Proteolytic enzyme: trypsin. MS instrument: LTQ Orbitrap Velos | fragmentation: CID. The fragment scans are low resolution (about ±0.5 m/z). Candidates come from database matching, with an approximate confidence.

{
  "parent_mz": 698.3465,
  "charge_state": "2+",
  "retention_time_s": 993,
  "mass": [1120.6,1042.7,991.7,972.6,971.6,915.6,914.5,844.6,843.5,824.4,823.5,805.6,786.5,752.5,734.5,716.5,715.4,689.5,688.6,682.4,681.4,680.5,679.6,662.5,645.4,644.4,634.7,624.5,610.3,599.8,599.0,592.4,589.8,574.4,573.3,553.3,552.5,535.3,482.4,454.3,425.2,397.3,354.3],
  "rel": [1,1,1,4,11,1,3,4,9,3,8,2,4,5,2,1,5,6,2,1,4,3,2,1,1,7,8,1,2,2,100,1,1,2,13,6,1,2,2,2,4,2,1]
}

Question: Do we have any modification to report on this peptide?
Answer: No modifications to list.

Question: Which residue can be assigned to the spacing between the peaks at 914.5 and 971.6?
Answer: Gap: 57.1 | Match: glycine (G) | Residue mass: 57.0

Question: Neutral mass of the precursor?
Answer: Multiplying (m/z − 1.00728) by 2 gives a neutral mass of 1394.678 Da.

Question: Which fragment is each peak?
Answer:
- 425.2: b6
- 482.4: b7
- 553.3: b8
- 573.3: y5
- 574.4: y5 iso1
- 599.0: y14++
- 644.4: y6
- 645.4: y6 iso1
- 681.4: b10
- 682.4: b10 iso1
- 689.5: prec-H2O++
- 715.4: y7
- 716.5: y7 iso1
- 752.5: b11
- 786.5: y8
- 805.6: b12-H2O
- 823.5: b12
- 824.4: b12 iso1
- 843.5: y9
- 844.6: y9 iso1
- 914.5: y10
- 915.6: y10 iso1
- 971.6: y11
- 972.6: y11 iso1
- 1120.6: b15

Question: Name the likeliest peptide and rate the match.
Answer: AGAPGAGAGAAAPAEEK, almost certain

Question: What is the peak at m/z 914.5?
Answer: m/z 914.5: y10, the last 10 residues (AGAAAPAEEK), charge 1+.